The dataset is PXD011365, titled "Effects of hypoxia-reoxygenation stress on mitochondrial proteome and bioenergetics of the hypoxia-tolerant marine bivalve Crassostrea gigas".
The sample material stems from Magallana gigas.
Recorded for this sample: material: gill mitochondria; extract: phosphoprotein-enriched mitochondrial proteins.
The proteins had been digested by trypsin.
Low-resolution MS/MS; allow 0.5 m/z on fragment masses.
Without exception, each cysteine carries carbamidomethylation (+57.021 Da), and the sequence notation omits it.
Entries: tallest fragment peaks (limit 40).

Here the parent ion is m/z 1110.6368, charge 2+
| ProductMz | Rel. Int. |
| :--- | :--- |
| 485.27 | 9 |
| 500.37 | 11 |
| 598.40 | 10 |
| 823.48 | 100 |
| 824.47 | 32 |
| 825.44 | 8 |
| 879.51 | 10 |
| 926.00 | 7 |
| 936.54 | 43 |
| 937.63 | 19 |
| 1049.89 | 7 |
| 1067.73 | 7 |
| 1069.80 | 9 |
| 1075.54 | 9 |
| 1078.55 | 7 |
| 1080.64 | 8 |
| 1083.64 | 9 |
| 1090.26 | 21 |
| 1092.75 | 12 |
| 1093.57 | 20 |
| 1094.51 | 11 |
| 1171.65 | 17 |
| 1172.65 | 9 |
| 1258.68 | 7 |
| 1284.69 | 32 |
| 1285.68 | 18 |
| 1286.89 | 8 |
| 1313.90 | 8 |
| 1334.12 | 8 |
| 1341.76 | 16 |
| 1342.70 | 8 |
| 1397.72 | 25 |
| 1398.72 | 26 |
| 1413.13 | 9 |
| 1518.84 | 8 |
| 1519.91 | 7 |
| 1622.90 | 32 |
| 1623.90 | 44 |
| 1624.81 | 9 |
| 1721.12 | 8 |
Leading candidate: EIEILPAIEYLLPLLNPNR
Confidence: fairly high, 90%
Modified residues: none | Intensity explained: 63% | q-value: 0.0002 | Neutral mass: 2219.259 Da
What each peak is:
485.27: b4
500.37: y4
598.40: b5
823.48: y7
824.47: y7 M+1
879.51: b8
936.54: y8
937.63: y8 M+1
1171.65: b10
1172.65: b10 M+1
1284.69: b11
1285.68: b11 M+1
1341.76: y11
1342.70: y11 M+1
1397.72: b12
1398.72: b12 M+1
1622.90: y14
1721.12: b15